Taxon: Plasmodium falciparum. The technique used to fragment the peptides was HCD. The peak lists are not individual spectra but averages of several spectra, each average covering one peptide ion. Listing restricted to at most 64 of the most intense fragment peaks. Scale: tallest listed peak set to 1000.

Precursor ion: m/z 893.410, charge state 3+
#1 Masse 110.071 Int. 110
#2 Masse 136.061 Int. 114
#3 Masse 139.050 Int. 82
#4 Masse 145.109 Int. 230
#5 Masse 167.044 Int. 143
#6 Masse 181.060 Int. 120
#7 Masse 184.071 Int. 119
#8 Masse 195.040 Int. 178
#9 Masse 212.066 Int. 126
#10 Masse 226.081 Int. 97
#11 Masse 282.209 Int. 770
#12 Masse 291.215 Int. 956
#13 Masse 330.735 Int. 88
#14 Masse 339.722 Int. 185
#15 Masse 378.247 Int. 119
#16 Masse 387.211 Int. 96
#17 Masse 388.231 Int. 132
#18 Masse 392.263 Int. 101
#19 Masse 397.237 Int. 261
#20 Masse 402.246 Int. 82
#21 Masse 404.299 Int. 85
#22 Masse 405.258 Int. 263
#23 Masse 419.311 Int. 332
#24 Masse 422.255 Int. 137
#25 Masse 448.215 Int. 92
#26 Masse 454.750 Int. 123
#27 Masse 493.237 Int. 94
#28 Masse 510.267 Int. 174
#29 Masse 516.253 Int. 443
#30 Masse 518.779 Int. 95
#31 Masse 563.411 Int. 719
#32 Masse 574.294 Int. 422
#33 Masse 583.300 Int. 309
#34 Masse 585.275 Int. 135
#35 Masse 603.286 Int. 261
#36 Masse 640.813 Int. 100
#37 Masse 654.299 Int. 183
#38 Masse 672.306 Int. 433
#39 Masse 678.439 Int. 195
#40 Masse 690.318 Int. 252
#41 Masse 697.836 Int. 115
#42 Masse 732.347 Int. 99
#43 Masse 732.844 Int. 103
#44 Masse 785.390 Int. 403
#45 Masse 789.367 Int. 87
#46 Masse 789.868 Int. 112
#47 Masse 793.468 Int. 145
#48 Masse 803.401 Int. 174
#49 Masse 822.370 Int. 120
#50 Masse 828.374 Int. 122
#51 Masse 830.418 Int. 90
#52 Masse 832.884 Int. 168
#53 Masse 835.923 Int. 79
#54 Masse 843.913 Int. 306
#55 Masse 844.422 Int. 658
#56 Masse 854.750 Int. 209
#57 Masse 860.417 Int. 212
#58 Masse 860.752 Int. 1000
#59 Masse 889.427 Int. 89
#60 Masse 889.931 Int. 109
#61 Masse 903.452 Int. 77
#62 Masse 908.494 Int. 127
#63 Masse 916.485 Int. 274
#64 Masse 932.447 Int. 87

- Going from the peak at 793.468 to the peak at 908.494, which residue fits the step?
  The distance between the peaks is 115.026, which fits the residue mass of aspartate (D), 115.027.

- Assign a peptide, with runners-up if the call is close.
  (itraq4)-NQESSILSNS(ph)NDEQDDDK(itraq4)K(itraq4)
Conf.: high
Alternatives: (itraq4)-NQESSILS(ph)NSNDEQDDDK(itraq4)K(itraq4) (very low)
The fragments leave the site open.

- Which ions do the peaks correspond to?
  [(291.215, "y1"), (563.411, "y2"), (282.209, "y2^2+"), (678.439, "y3"), (339.722, "y3^2+"), (793.468, "y4"), (397.237, "y4^2+"), (908.494, "y5"), (454.750, "y5^2+"), (518.779, "y6^2+"), (583.300, "y7^2+"), (640.813, "y8^2+"), (697.836, "y9^2+"), (387.211, "b2"), (516.253, "b3"), (603.286, "b4"), (690.318, "b5"), (803.401, "b6"), (916.485, "b7"), (388.231, "y4-18^2+"), (510.267, "y6-17^2+"), (574.294, "y7-18^2+"), (732.347, "y10-98^2+"), (789.367, "y11-98^2+"), (832.884, "y12-98^2+"), (889.427, "y13-98^2+"), (585.275, "b4-18"), (672.306, "b5-18"), (785.390, "b6-18"), (860.752, "parent-98^3+"), (145.109, "whole tag"), (732.844, "y10-98^2+ iso1"), (789.868, "y11-98^2+ iso1"), (889.931, "y13-98^2+ iso1")]

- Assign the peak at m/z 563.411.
  The ion y2 accounts for m/z 563.411: the last 2 residues (KK), charge 1+.

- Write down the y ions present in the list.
  y1, y2, y3, y4, y5, y6, y7, y8 and y9.